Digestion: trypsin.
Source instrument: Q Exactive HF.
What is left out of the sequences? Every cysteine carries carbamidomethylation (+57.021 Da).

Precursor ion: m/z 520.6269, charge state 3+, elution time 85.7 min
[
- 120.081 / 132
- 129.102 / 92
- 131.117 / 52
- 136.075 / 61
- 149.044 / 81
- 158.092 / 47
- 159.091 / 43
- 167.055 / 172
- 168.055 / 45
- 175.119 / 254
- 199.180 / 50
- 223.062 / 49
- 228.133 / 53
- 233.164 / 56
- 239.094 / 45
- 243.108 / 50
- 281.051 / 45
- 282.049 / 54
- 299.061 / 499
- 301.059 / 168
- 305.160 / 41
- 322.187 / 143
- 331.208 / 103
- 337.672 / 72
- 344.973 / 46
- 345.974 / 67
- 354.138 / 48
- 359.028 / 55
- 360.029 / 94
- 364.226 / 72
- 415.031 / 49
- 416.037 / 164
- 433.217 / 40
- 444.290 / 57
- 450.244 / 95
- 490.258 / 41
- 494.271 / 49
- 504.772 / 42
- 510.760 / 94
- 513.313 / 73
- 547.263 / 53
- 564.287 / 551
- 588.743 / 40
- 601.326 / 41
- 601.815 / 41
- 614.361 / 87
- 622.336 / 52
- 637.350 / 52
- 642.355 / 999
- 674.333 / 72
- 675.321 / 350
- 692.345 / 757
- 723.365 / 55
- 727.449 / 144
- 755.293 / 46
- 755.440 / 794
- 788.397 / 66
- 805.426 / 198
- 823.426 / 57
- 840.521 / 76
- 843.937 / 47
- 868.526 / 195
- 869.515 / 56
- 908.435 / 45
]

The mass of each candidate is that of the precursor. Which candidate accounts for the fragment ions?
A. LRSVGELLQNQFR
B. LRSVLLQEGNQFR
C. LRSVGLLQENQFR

LRSVGELLQNQFR, labeled A. b and y ions matched in the spectrum: 10 for A, 4 for B and 5 for C.

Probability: 0.99
Assigned peaks: imm(F) at 120.081 | y1-NH3 at 158.092 | y1 at 175.119 | internal-QN at 243.108 | y2-NH3 at 305.160 | y2 at 322.187 | y3-NH3 at 433.217 | y3 at 450.244 | b5 at 513.313 | y4-NH3 at 547.263 | y4 at 564.287 | a6 at 614.361 | b6 at 642.355 | y5-NH3 at 675.321 | y5 at 692.345 | a7 at 727.449 | b7 at 755.440 | y6-NH3 at 788.397 | y6 at 805.426 | b8 at 868.526